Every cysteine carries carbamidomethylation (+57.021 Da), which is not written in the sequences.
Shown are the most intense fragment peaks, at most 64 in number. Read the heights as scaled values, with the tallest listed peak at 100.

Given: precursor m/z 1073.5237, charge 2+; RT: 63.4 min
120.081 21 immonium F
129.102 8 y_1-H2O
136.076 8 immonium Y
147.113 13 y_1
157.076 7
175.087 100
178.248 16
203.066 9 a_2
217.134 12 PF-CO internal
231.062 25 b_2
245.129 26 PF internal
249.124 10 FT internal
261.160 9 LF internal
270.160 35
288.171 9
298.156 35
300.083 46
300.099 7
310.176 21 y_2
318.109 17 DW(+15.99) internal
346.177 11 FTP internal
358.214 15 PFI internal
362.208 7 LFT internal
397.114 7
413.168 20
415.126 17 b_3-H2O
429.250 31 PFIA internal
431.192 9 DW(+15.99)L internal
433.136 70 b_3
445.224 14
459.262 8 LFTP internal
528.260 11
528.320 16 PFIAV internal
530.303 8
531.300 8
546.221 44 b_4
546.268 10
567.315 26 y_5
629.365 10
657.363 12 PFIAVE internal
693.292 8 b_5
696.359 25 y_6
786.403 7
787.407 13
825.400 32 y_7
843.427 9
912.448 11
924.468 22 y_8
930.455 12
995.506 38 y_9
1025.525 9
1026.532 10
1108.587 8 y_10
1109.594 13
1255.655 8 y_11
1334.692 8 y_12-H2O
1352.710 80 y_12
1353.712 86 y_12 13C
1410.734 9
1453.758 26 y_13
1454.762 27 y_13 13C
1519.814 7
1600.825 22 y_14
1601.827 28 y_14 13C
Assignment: DDW(+15.99)LFTPFIAVEEGSIYK, 90%
PTMs: oxidation on W3
Elemental formula: C102H144N20O31
Calculated monoisotopic mass: 2145.0306 Da
Error: +1.0 ppm
Matched intensity: 66%
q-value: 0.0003
Order taken from the database: G14-I16

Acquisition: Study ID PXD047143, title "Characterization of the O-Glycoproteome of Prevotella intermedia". Derived from Prevotella intermedia ATCC 25611 = DSM 20706. The proteins underwent trypsin digestion. Instrument used: Orbitrap Fusion Lumos.